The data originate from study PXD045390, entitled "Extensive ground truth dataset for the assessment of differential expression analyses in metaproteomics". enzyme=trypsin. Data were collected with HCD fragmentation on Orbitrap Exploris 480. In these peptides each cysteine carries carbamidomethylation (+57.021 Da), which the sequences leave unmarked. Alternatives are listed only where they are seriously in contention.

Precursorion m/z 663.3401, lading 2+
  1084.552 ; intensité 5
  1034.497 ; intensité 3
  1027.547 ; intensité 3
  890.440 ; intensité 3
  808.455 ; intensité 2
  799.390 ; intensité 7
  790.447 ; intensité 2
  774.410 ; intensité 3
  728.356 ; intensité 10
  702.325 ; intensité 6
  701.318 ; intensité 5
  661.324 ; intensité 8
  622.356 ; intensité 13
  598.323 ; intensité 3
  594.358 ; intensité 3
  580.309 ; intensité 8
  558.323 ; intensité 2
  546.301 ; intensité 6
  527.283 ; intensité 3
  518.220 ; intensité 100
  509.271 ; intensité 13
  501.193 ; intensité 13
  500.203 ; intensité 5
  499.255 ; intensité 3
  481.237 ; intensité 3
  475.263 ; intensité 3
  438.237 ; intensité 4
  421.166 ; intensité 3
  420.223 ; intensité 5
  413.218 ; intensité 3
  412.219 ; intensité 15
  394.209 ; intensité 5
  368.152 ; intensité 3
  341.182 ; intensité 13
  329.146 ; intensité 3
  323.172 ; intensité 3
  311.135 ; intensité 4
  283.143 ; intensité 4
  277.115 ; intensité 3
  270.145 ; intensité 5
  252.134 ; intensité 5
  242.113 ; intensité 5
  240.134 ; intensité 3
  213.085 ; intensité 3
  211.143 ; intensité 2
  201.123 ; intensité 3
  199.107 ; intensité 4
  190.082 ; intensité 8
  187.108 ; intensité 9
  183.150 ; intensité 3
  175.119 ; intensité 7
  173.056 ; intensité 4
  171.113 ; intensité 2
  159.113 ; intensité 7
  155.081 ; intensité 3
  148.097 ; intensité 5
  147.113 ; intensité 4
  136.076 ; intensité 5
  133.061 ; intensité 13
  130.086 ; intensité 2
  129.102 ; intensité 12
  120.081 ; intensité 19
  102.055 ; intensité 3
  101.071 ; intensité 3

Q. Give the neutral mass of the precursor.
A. 1324.666 Da, the result of (m/z minus 1.00728) times 2.

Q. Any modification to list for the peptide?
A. No modification to report.

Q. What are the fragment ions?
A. y1 133.061; internal PG 155.081; a2 159.113; internal PT-CO 171.113; y2-NH3 173.056; internal PI-CO 183.150; b2 187.108; y2 190.082; internal PT 199.107; internal PI 211.143; internal AAP 240.134; internal PGS 242.113; internal PTA-H2O 252.134; internal PTA 270.145; y3 277.115; internal PGSS 329.146; internal PTAA 341.182; internal PTAAA 412.219; y5 421.166; b5-H2O 438.237; y6-NH3 501.193; b6-H2O 509.271; y6 518.220; b6 527.283; b7-H2O 580.309; b7 598.323; y8 728.356; b9-H2O 790.447; y9 799.390; b9 808.455

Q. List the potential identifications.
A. SVPTAAAPIPGSSGN
Confidence: 0.99
Lower-ranked matches: nothing close